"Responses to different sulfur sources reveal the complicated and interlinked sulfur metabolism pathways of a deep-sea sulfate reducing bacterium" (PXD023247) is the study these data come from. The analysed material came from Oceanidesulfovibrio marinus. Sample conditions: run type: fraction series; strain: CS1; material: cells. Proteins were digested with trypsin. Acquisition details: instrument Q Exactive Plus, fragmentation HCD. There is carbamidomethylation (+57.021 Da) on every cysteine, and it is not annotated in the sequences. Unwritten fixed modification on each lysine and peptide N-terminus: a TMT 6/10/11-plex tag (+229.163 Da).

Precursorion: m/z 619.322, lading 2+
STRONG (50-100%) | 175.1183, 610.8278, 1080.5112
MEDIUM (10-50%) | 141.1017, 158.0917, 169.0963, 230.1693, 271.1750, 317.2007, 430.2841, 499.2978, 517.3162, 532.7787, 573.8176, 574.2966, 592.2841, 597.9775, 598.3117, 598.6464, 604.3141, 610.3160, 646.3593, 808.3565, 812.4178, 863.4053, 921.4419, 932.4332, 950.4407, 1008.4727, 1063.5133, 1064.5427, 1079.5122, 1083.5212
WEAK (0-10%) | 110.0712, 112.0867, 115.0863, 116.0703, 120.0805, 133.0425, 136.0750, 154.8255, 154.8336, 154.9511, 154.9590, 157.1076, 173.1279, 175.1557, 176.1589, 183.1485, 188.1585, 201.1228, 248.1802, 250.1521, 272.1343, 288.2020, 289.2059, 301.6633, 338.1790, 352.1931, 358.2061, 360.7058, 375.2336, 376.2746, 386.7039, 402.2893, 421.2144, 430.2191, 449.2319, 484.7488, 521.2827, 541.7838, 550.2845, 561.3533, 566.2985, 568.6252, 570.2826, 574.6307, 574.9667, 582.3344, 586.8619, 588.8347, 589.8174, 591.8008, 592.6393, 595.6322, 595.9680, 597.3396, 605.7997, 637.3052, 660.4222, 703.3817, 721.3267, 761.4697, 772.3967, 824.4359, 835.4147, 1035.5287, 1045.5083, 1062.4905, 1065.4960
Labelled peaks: 112.0867 (immonium R-NH3), 133.0425 (immonium C(cam)), 157.1076 (y(1)-H2O), 158.0917 (y(1)-NH3), 175.1183 (y(1)), 230.1693 (cleaved tag), 271.1750 (y(2)-NH3), 288.2020 (y(2)), 289.2059 (a(1)), 317.2007 (b(1)), 358.2061 (y(3)-NH3), 375.2336 (y(3)), 402.2893 (a(2)), 430.2841 (b(2)), 517.3162 (b(3)), 592.2841 (y(5)), 610.3160 (precursor-H2O^2), 646.3593 (b(4)), 703.3817 (b(5)), 721.3267 (y(6)), 808.3565 (y(7)), 835.4147 (a(6)), 863.4053 (b(6)), 921.4419 (y(8)), 932.4332 (b(7)-H2O), 950.4407 (b(7)), 1045.5083 (b(8)-H2O)
Possible sequences:
* SLSEGCSLR | very strong
Matched intensity: 40%
Measured neutral mass: 1236.629 Da